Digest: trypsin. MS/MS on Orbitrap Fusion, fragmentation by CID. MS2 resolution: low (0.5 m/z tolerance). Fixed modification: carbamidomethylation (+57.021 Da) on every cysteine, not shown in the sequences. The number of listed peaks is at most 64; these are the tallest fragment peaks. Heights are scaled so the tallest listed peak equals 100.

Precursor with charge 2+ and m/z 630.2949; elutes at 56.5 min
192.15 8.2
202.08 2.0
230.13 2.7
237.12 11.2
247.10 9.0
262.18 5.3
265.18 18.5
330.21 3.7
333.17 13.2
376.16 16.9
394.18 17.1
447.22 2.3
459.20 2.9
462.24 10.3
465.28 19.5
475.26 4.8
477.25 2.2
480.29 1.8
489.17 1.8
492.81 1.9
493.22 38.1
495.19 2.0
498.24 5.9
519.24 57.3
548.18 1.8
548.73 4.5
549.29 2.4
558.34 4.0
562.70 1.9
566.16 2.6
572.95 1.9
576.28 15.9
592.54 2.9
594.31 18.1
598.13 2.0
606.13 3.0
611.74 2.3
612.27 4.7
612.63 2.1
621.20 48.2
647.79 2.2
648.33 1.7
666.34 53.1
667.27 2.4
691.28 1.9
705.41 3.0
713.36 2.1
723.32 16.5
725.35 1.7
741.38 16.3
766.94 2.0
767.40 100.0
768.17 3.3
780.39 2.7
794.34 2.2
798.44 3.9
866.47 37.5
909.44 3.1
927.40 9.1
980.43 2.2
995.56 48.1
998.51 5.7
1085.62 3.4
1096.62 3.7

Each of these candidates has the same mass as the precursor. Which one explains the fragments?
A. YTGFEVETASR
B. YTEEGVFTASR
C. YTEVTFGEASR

C, YTEVTFGEASR.

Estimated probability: 99%
Interpreted peaks:
a2 237.12
b2-H2O 247.10
y2 262.18
b2 265.18
y3 333.17
b3-H2O 376.16
b3 394.18
y4 462.24
a4 465.28
b4-H2O 475.26
b4 493.22
y9^2 498.24
y5 519.24
y10^2 548.73
b5-H2O 576.28
b5 594.31
prec-H2O^2 621.20
y6-H2O 648.33
y6 666.34
y6 iso1 667.27
a6 713.36
b6-H2O 723.32
b6 741.38
y7 767.40
b7-H2O 780.39
b7 798.44
y8 866.47
b8-H2O 909.44
b8 927.40
b9-H2O 980.43
y9 995.56
b9 998.51
b10 1085.62
y10 1096.62